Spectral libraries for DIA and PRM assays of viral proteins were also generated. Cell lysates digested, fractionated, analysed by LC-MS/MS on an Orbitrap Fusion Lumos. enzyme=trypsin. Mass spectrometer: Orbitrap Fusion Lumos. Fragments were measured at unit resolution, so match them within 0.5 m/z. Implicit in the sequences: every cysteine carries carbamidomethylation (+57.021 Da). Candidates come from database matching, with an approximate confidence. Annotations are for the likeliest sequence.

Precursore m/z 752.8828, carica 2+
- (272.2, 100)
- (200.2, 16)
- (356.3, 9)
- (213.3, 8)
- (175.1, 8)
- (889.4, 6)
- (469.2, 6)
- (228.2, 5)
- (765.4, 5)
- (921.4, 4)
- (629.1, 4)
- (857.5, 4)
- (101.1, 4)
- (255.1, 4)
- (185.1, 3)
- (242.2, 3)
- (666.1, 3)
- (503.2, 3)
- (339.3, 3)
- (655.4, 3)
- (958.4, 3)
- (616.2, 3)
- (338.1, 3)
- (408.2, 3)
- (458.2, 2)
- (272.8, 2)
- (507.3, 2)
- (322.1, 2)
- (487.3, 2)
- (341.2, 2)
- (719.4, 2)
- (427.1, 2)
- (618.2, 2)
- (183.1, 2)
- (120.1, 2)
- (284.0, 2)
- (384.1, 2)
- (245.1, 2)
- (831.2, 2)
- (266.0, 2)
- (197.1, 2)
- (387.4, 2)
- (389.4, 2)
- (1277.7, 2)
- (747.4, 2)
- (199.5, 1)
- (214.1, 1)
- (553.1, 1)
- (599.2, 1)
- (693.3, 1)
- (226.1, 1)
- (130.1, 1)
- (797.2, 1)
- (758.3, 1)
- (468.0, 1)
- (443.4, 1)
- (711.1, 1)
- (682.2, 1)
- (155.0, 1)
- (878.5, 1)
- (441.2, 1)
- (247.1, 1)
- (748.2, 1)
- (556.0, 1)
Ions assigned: 175.1 -> y1+ +R, 272.2 -> y2+ +P, 629.1 -> y5+ +NKD, 889.4 -> y7+ +ME, 228.2 -> b2+ +NL, 356.3 -> b3+ +Q, 469.2 -> b4+ +L, 616.2 -> b5+ +F, 255.1 -> y2-NH3+, 338.1 -> b3-H2O+, 339.3 -> b3-NH3+, 200.2 -> a2+, 719.4 -> a6+, 120.1 -> F immonium
Interpretation: NLQLFMENKDPR (confidence 0.99)
Elemental formula: C65H105N19O20S
Monoisotopic mass: 1503.7504 Da
Cleavages seen: 7 of 11
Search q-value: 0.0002
Precursor neutral mass: 1503.751 Da
Residues the ladder does not order: N1-L2, M6-E7, N8-D10